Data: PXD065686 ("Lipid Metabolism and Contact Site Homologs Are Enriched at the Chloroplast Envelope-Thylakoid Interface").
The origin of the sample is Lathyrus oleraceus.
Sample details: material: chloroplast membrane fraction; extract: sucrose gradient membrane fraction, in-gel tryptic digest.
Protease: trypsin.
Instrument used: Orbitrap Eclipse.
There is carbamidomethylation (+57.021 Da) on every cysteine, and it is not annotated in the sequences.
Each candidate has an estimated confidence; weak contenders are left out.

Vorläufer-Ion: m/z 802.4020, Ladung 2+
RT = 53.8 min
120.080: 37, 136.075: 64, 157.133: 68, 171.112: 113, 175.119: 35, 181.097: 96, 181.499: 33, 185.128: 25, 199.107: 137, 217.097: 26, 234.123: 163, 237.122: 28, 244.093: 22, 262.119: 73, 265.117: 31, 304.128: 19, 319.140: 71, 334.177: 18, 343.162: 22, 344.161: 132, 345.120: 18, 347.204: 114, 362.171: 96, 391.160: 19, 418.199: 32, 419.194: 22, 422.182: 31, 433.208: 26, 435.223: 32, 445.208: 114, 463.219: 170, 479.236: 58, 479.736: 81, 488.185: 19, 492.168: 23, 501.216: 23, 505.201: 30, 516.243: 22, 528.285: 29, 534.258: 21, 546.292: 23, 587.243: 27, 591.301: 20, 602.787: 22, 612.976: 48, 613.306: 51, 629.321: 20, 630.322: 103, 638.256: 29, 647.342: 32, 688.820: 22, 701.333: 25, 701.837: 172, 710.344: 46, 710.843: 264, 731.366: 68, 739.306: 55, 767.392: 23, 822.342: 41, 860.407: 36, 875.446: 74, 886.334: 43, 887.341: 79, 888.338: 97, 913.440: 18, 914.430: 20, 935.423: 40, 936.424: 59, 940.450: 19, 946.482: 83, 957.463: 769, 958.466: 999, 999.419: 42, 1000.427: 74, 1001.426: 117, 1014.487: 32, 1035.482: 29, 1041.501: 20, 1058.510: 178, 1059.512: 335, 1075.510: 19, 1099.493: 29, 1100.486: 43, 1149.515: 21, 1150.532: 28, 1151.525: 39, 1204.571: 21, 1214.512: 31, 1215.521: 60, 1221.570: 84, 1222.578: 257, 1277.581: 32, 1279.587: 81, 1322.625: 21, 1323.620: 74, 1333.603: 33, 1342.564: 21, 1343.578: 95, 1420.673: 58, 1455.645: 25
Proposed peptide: ALPTYTPETPADATR (99%)
Mods: none; Chemical formula: C70H110N18O25; Explained intensity: 34%; Backbone bonds with an ion: 10 of 14; Organism: Pisum sativum; Observed mass: 1602.789 Da
Peaks accounted for: immonium Y = 136.075, a2 = 157.133, y1 = 175.119, b2 = 185.128, internal PTY-H2O = 344.161, y3 = 347.204, internal PTY = 362.171, y4-NH3 = 445.208, internal PTYT = 463.219, y9++ = 479.236, y5-NH3 = 516.243, b5-H2O = 528.285, b5 = 546.292, b6-H2O = 629.321, y6 = 630.322, b6 = 647.342, y13-H2O++ = 701.333, y13-NH3++ = 701.837, y13++ = 710.344, y7 = 731.366, y8 = 860.407, y9-NH3 = 940.450, y9 = 957.463, y10 = 1058.510, y11 = 1221.570, y12 = 1322.625
Likely co-fragmented peptide: NFGADVIM(+15.99)TSESCR (2+), giving b2 = 262.119, b3 = 319.140, y3 = 422.182, b5 = 505.201, y5 = 638.256, y6 = 739.306, y7 = 886.334, y8 = 999.419